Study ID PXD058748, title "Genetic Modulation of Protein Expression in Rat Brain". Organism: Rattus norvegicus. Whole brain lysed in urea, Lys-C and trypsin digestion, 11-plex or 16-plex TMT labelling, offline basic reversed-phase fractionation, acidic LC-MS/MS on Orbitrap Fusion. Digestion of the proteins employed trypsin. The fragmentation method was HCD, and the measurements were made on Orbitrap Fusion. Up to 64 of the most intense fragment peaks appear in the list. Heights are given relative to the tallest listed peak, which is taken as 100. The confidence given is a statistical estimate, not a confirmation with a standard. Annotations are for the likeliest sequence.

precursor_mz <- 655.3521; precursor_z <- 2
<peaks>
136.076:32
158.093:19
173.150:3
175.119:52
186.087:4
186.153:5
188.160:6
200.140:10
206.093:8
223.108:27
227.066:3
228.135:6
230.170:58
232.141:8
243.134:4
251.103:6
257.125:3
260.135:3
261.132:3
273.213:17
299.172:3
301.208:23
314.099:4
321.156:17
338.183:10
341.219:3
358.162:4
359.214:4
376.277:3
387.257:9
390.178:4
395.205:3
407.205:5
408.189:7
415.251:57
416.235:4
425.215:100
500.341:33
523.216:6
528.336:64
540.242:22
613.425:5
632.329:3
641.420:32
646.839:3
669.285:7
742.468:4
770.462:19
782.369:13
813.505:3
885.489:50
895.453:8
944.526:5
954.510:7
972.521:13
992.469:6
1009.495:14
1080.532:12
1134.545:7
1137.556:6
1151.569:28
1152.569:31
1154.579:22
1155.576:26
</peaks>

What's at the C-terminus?
Residue: arginine (R).

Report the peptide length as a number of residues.
It contains 9 residues.

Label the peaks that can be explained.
[(425.22, "y3"), (528.34, "b3"), (230.17, "tag ion"), (415.25, "b2"), (175.12, "y1"), (885.49, "b6"), (500.34, "a3"), (641.42, "b4"), (136.08, "Imm-Y"), (223.11, "int(SY-CO)"), (301.21, "b1"), (540.24, "y4"), (770.46, "b5"), (158.09, "y1-NH3"), (273.21, "a1"), (321.16, "y2-NH3"), (1009.50, "y8"), (782.37, "y6"), (972.52, "b7"), (200.14, "int(NI-CO)"), (338.18, "y2"), (387.26, "a2"), (895.45, "y7"), (954.51, "b7-H2O"), (408.19, "y3-NH3"), (669.29, "y5"), (992.47, "y8-NH3"), (523.22, "y4-NH3"), (228.14, "int(NI)"), (251.10, "int(SY)"), (407.21, "y3-H2O"), (944.53, "a7"), (613.43, "a4"), (358.16, "int(LED)"), (243.13, "int(LE)"), (742.47, "a5"), (341.22, "int(NIL)"), (646.84, "p-NH3^2")]

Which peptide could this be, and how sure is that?
(tmt)-ANILEDSYR, 99%

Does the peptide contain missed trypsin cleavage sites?
No.

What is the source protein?
E3 ubiquitin-protein ligase NEDD4 (Nedd4, Q62940), residues 536 to 544; number of other genes with the same peptide: 1.

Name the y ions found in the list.
y1, y2, y3, y4, y5, y6, y7 and y8.

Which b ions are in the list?
b1, b2, b3, b4, b5, b6 and b7.